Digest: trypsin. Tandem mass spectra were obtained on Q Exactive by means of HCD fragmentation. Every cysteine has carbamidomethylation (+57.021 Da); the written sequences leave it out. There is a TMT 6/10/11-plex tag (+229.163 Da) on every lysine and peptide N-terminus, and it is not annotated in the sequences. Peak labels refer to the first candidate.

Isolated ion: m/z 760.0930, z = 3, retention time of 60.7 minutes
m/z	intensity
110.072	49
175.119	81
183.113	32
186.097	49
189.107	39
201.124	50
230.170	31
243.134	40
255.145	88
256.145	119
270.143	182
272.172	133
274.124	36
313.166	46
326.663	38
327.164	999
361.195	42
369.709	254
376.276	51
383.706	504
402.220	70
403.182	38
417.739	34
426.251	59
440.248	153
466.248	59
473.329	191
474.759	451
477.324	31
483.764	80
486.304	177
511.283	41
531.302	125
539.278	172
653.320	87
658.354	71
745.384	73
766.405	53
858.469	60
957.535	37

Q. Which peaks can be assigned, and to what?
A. 110.072 [imm(H)], 175.119 [y1], 183.113 [int(IS-H2O)], 201.124 [int(IS)], 230.170 [cleaved tag], 243.134 [int(LE)], 255.145 [y2-NH3], 270.143 [b3²⁺], 272.172 [y2], 327.164 [b4²⁺], 383.706 [b5²⁺], 402.220 [b2], 440.248 [b6²⁺], 474.759 [b7-H2O²⁺], 483.764 [b7²⁺], 486.304 [y4], 511.283 [a3], 531.302 [b8-H2O²⁺], 539.278 [b3], 653.320 [b4], 658.354 [y6], 745.384 [y7], 766.405 [b5], 858.469 [y8], 957.535 [y9]

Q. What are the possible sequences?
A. DGHNLISLLEVLSGDTLPR, 0.99

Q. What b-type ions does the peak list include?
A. b2, b3, b4, b5, b6 and b7.

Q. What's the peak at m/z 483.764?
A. The ion b7²⁺ gives the peak at m/z 483.764; it corresponds to the first 7 residues (DGHNLIS), charge 2+.

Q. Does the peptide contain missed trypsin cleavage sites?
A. There are none.

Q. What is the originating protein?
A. Dystonin (Dst, Q91ZU6), residues 65 to 83.